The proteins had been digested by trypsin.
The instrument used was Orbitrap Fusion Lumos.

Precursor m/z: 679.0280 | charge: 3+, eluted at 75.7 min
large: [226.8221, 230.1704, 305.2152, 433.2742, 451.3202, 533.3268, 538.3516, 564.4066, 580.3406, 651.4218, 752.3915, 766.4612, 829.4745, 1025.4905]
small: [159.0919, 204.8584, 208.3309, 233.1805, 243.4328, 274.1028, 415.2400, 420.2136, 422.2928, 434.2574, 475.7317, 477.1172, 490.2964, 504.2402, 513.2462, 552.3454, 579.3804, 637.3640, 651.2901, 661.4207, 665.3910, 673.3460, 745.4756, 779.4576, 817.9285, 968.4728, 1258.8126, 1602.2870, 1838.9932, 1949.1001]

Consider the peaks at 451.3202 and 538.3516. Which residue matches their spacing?
The separation is 87.0314, consistent with serine (S) at residue mass 87.0320.

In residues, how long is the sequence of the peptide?
It contains 13 residues.

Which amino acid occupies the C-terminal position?
Residue: lysine (K).

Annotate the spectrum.
* 451.3202 = y1
* 538.3516 = y2
* 766.4612 = y4
* 490.2964 = b2
* 637.3640 = b3
* 752.3915 = b4
* 968.4728 = b6
* 1025.4905 = b7
* 673.3460 = precursor-NH3^3+
* 274.1028 = internal-SEG
* 305.2152 = intact tag

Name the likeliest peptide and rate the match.
1. [+304.2071]-GQFDSEGLMDLSK[+304.2071] (98%)

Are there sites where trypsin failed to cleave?
Count: 0.

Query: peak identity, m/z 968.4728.
The ion observed at m/z 968.4728 is b6. It represents the first 6 residues (GQFDSE), charge 1+.